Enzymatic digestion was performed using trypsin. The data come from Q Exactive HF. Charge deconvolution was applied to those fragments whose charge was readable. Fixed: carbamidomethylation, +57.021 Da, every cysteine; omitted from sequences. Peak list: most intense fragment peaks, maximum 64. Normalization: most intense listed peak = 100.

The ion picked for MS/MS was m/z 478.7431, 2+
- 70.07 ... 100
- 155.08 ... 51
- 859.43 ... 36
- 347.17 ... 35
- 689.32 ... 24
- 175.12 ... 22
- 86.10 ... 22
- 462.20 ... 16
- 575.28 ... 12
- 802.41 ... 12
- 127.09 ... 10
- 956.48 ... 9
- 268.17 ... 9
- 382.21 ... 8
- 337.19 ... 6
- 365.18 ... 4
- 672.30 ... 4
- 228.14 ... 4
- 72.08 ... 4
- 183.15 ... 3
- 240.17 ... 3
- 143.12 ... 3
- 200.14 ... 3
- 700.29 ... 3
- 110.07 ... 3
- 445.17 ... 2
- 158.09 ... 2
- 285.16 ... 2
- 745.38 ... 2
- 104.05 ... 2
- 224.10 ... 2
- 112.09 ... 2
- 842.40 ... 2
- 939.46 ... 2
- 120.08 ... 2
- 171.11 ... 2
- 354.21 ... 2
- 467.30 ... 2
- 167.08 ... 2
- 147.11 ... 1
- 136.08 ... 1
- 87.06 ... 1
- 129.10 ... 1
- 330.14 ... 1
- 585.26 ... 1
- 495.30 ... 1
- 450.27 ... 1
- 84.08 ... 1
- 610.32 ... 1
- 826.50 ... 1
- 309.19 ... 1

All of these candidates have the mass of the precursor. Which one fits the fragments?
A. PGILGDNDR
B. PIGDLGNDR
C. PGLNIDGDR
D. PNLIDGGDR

C, PGLNIDGDR. Matches among the b and y ions: 6 for A, 4 for B, 12 for C and 5 for D.

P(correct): 99%
Labelled peaks: immonium P (70.07), immonium L/I (86.10), immonium N (87.06), immonium R-NH3 (112.09), a2 (127.09), internal GL-CO (143.12), b2 (155.08), y1-NH3 (158.09), internal GL (171.11), y1 (175.12), internal LN-CO (200.14), internal LN (228.14), a3 (240.17), b3 (268.17), internal GLN (285.16), y3-NH3 (330.14), y3 (347.17), a4 (354.21), b4-NH3 (365.18), b4 (382.21), y4-NH3 (445.17), y4 (462.20), a5 (467.30), b5 (495.30), y5 (575.28), b6 (610.32), y6-NH3 (672.30), y6 (689.32), y7 (802.41), y8-NH3 (842.40), y8 (859.43), precursor (956.48)